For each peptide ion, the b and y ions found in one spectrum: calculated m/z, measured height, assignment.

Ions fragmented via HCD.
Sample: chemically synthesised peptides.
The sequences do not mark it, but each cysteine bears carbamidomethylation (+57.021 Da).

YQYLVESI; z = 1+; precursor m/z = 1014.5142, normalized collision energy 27
132.102 2.0 "y1"
219.134 4.0 "y2"
292.129 90.0 "b2"
348.177 5.0 "y3"
447.245 4.0 "y4"
455.193 100.0 "b3"
560.329 4.0 "y5"
568.277 46.0 "b4"
667.345 23.0 "b5"
723.392 5.0 "y6"
796.388 10.0 "b6"
883.420 5.0 "b7"

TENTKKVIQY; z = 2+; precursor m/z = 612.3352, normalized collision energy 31
182.081 61.0 "y1"
231.098 8.4 "b2"
310.140 54.7 "y2"
345.140 9.5 "b3"
401.227 3.2 "b7(2+)"
423.224 8.4 "y3"
440.269 5.3 "y7(2+)"
446.188 12.6 "b4"
457.769 13.7 "b8(2+)"
521.798 31.6 "b9(2+)"
522.292 100.0 "y4"
574.283 6.3 "b5"
650.387 13.7 "y5"
702.378 17.9 "b6"
778.482 12.6 "y6"
801.446 43.2 "b7"
879.530 24.2 "y7"
914.531 68.4 "b8"

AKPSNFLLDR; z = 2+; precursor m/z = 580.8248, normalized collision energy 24
175.119 5.0 "y1"
200.139 44.0 "b2"
403.230 2.0 "y3"
481.259 99.0 "y8(2+)"
516.314 2.0 "y4"
545.306 6.0 "y9(2+)"
663.382 2.0 "y5"
777.425 3.0 "y6"
864.457 4.0 "y7"
961.510 100.0 "y8"
986.531 2.0 "b9"

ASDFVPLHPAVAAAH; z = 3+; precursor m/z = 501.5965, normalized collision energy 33
156.077 78.0 "y1"
159.076 28.0 "b2"
227.114 18.0 "y2"
274.103 29.0 "b3"
298.151 7.0 "y3"
318.677 13.0 "y7(2+)"
369.188 9.0 "y4"
387.206 55.0 "y8(2+)"
421.172 8.0 "b4"
443.748 4.0 "y9(2+)"
468.257 5.0 "y5"
492.275 100.0 "y10(2+)"
520.240 2.0 "b5"
539.294 7.0 "y6"
541.809 23.0 "y11(2+)"
636.346 94.0 "y7"
672.857 5.0 "y13(2+)"
716.373 2.0 "y14(2+)"
773.405 13.0 "y8"
886.489 4.0 "y9"
983.542 28.0 "y10"
1276.668 1.0 "b13"

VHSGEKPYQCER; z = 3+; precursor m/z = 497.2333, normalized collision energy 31
175.119 8.0 "y1"
237.135 54.0 "b2"
304.162 2.0 "y2"
324.167 5.0 "b3"
426.687 19.0 "y6(2+)"
490.735 16.0 "y7(2+)"
510.231 3.0 "b5"
583.767 13.0 "y9(2+)"
592.251 15.0 "y4"
627.283 100.0 "y10(2+)"
638.326 2.0 "b6"
695.812 8.0 "y11(2+)"
755.314 16.0 "y5"
852.367 91.0 "y6"
980.462 5.0 "y7"
1166.526 2.0 "y9"

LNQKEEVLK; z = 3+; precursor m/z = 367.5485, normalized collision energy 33
147.113 100.0 "y1"
228.134 7.0 "b2"
260.197 63.0 "y2"
356.193 2.0 "b3"
359.265 18.0 "y3"
373.226 14.0 "y6(2+)"
437.256 3.0 "y7(2+)"
477.766 5.0 "b8(2+)"
488.308 13.0 "y4"
494.277 10.0 "y8(2+)"
617.350 30.0 "y5"
742.373 4.0 "b6"
745.445 27.0 "y6"
873.504 2.0 "y7"

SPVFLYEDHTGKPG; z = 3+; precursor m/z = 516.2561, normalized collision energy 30
173.092 100.0 "y2"
185.092 54.0 "b2"
284.160 28.0 "b3"
298.661 8.0 "y6(2+)"
301.187 4.0 "y3"
356.175 9.0 "y7(2+)"
358.208 9.0 "y4"
420.696 6.0 "y8(2+)"
431.229 9.0 "b4"
459.256 13.0 "y5"
502.228 49.0 "y9(2+)"
544.313 5.0 "b5"
558.770 54.0 "y10(2+)"
596.315 10.0 "y6"
623.791 9.0 "b11(2+)"
632.304 97.0 "y11(2+)"
681.838 30.0 "y12(2+)"
711.342 10.0 "y7"
730.364 3.0 "y13(2+)"
840.385 14.0 "y8"
1003.448 30.0 "y9"
1116.532 10.0 "y10"
1263.600 2.0 "y11"

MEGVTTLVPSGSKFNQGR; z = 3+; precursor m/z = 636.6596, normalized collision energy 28
175.119 2.0 "y1"
261.090 43.0 "b2"
318.112 37.0 "b3"
417.180 14.0 "b4"
447.233 2.0 "y8(2+)"
474.242 2.0 "y4"
490.749 2.0 "y9(2+)"
518.228 3.0 "b5"
539.275 79.0 "y10(2+)"
588.810 31.0 "y11(2+)"
621.310 5.0 "y5"
645.352 15.0 "y12(2+)"
695.875 28.0 "y13(2+)"
746.399 90.0 "y14(2+)"
749.405 1.0 "y6"
795.934 7.0 "y15(2+)"
824.444 61.0 "y16(2+)"
836.437 2.0 "y7"
888.966 18.0 "y17(2+)"
893.459 3.0 "y8"
980.491 5.0 "y9"
1077.544 100.0 "y10"
1176.612 10.0 "y11"
1289.696 2.0 "y12"

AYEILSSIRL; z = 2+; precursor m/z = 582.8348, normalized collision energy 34
132.102 11.0 "y1"
235.108 75.0 "b2"
288.203 5.0 "y2"
364.150 52.0 "b3"
401.287 5.0 "y3"
477.234 9.0 "b4"
488.319 20.0 "y4"
575.351 87.0 "y5"
688.435 100.0 "y6"
801.519 56.0 "y7"
930.562 62.0 "y8"

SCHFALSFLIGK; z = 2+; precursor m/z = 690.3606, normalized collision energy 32
147.113 19.0 "y1"
204.134 100.0 "y2"
248.070 10.0 "b2"
317.218 45.0 "y3"
385.129 64.0 "b3"
430.302 16.0 "y4"
475.713 3.0 "b8(2+)"
532.197 27.0 "b4"
566.829 77.0 "y10(2+)"
577.371 10.0 "y5"
603.234 33.0 "b5"
646.845 9.0 "y11(2+)"
664.403 19.0 "y6"
716.318 30.0 "b6"
777.487 19.0 "y7"
803.350 17.0 "b7"
848.524 50.0 "y8"
950.419 27.0 "b8"
995.592 51.0 "y9"
1063.503 36.0 "b9"
1132.651 19.0 "y10"
1176.587 8.0 "b10"
1233.609 3.0 "b11"

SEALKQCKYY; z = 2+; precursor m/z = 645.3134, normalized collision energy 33
182.081 24.0 "y1"
217.082 100.0 "b2"
288.119 95.0 "b3"
345.145 38.0 "y2"
401.203 14.0 "b4"
473.239 19.0 "y3"
501.758 9.0 "y7(2+)"
537.276 21.0 "y8(2+)"
554.776 61.0 "b9(2+)"
633.270 9.0 "y4"
657.357 19.0 "b6"
817.387 22.0 "b7"
889.424 38.0 "y6"
945.482 27.0 "b8"
1002.508 18.0 "y7"
1073.545 19.0 "y8"